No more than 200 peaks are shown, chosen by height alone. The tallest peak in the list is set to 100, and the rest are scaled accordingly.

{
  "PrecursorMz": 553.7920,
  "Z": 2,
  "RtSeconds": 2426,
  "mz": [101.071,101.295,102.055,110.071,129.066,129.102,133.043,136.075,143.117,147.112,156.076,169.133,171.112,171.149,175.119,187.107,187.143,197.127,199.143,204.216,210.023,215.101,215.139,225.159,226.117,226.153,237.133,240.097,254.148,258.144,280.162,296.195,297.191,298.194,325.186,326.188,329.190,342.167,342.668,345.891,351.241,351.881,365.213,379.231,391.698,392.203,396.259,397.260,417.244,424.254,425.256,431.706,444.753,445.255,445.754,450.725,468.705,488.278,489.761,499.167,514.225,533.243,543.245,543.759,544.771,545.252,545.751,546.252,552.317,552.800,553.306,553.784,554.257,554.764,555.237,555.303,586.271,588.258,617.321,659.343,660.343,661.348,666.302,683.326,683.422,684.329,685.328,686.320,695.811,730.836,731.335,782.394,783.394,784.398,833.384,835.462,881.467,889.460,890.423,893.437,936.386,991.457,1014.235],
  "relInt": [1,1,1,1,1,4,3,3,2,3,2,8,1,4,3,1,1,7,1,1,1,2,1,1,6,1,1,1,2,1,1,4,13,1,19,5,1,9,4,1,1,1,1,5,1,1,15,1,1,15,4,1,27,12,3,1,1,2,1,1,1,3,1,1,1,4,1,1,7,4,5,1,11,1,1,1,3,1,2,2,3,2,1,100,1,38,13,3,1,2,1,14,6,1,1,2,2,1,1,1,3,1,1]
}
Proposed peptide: AGPVVPPC[Carbamidomethyl]PGR
Confidence: firm, 99%
Formula: C48H79N15O13S; Precursor error: -0.7 ppm; Intensity explained: 65%; Backbone bonds with an ion: 7 of 10; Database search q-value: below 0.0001; Protein match: Alpha-2-HS-glycoprotein (AHSG, P02765); Taxon: Homo sapiens; Precursor neutral mass: 1105.569 Da; Termini: one end was not made by the enzyme; Residues whose order the peaks leave open: A1-G2, P7-C8, P9-G10
Peak identities: 175.119 [y1]; 329.190 [y3]; 586.271 [y5]; 683.326 [y6]; 342.167 [y6++]; 782.394 [y7]; 391.698 [y7++]; 881.467 [y8]; 489.761 [y9++]; 129.066 [b2]; 226.117 [b3]; 325.186 [b4]; 424.254 [b5]; 666.302 [y6-NH3]; 101.071 [a2]; 297.191 [a4]; 396.259 [a5]; 169.133 [int PV-CO]; 171.149 [int VV-CO]; 197.127 [int PV]; 199.143 [int VV]; 254.148 [int GPV]; 296.195 [int PVV]; 133.043 [immonium C(cam)]; 298.194 [a4 M+1]; 326.188 [b4 M+1]; 342.668 [y6++ M+1]; 392.203 [y7++ M+1]; 397.260 [a5 M+1]; 425.256 [b5 M+1]; 684.329 [y6 M+1]; 685.328 [y6 M+2]; 783.394 [y7 M+1]; 784.398 [y7 M+2]

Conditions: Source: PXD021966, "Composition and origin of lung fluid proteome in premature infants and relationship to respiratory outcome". Sampled organism(s): Homo sapiens. Recorded for this sample: material: tracheal aspirate; clinical group: intubated premature infant with lung injury. Protease for the digest: trypsin. Measured on Q Exactive (HCD).